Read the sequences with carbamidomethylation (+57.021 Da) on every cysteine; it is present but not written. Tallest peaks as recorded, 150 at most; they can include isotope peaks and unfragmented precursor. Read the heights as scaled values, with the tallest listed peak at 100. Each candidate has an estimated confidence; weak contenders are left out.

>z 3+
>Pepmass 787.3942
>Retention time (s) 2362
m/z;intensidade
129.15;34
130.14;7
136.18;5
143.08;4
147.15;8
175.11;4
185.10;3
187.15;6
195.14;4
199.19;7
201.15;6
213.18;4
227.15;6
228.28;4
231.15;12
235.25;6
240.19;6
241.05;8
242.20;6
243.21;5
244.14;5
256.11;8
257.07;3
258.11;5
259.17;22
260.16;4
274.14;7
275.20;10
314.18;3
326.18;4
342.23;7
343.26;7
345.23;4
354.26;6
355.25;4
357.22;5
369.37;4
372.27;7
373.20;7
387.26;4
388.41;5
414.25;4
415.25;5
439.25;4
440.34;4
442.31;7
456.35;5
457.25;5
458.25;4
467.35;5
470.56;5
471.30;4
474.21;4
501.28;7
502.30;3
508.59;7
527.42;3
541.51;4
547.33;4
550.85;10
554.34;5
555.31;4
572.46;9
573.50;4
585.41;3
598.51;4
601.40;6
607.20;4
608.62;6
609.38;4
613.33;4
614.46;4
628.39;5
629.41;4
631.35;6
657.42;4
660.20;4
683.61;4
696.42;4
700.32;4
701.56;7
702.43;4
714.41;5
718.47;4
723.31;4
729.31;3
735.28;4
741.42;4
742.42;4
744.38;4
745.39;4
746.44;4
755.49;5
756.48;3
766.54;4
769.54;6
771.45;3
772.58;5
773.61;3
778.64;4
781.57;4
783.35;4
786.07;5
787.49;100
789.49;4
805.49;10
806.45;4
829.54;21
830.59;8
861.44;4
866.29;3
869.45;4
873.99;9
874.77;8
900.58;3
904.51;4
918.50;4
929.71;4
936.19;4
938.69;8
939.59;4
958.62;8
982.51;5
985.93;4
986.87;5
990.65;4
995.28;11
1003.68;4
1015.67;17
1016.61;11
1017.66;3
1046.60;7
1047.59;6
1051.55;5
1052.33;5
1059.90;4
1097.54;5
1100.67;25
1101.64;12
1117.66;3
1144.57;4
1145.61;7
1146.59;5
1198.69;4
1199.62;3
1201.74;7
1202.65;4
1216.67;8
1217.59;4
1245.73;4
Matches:
  EEIIEKEEDTEGEGAEALIKK (prob. 99%)
Modified residues: none | Formula: C100H166N24O41 | Precursor error: -1.5 ppm | Backbone bonds with an ion: 14 of 20 | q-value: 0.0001 | From protein: Spectrin alpha chain (A0A913XIN2) | Protein positions: 1412-1432 | Residues whose order the peaks leave open: K6-D9, A15-E16, A17-L18
What each peak is:
147.15,y1
275.20,y2
388.41,y3
572.46,y5
772.58,y7
829.54,y8
958.62,y9
1015.67,y10
508.59,y10++
1144.57,y11
1245.73,y12
873.99,y16++
938.69,y17++
995.28,y18++
1051.55,y19++
259.17,b2
372.27,b3
1216.67,b10
766.54,b13++
129.15,y1-H2O
755.49,y7-NH3
354.26,b3-H2O
982.51,b8-H2O
1097.54,b9-H2O
231.15,a2
573.50,y5 isotope
773.61,y7 isotope
1016.61,y10 isotope
1217.59,b10 isotope

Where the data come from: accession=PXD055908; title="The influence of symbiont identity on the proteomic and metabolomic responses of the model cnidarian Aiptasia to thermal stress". Organism(s): Exaiptasia diaphana. Experimental condition: material: host tissue fraction (symbionts removed). The protease used was trypsin. Instrument: Orbitrap Fusion Lumos, HCD. Low-resolution MS/MS; allow 0.5 m/z on fragment masses.